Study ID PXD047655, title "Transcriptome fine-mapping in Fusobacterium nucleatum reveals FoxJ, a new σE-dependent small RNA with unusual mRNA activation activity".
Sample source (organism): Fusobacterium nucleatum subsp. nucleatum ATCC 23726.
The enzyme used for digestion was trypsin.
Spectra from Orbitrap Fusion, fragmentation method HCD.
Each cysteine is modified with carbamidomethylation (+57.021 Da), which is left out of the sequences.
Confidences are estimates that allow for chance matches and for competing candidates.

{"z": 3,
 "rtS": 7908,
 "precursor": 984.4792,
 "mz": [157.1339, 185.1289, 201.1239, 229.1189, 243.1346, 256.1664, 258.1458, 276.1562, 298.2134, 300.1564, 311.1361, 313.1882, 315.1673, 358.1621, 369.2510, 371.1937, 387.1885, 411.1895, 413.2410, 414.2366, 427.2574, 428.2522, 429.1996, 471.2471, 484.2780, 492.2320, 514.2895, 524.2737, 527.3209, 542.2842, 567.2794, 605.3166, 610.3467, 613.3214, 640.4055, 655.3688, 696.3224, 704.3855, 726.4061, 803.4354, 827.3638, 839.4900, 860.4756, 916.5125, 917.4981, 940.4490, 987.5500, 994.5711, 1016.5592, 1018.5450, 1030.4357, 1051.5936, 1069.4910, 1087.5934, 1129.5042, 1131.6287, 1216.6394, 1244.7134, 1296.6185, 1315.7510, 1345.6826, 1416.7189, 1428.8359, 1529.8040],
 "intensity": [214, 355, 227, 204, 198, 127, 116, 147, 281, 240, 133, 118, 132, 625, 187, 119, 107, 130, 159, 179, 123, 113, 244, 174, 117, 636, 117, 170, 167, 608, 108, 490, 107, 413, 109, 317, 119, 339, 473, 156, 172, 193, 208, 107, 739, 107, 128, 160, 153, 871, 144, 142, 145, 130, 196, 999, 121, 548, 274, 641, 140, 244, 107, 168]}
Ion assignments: 567.2794 y4+; 696.3224 y5+ +E; 827.3638 y6+ +M; 940.4490 y7+ +I; 1069.4910 y8+ +E; 1296.6185 y11+ +GGI; 229.1189 b2+ +ID; 358.1621 b3+ +E; 1030.4357 b10+; 1129.5042 b11+ +V; 201.1239 a2+
Plausible peptides:
1) IDETNADDVGVLVSAGVGGIEIMEEQYK [fairly high]
Molecular formula: C126H203N31O48S
Calculated monoisotopic mass: 2950.4117 Da
Mass error: +1.4 ppm
Bonds covered: 10 of 27
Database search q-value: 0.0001
Order not shown by the fragments: I1-D2, T4-G10, L12-V17, G18-I20, E25-K28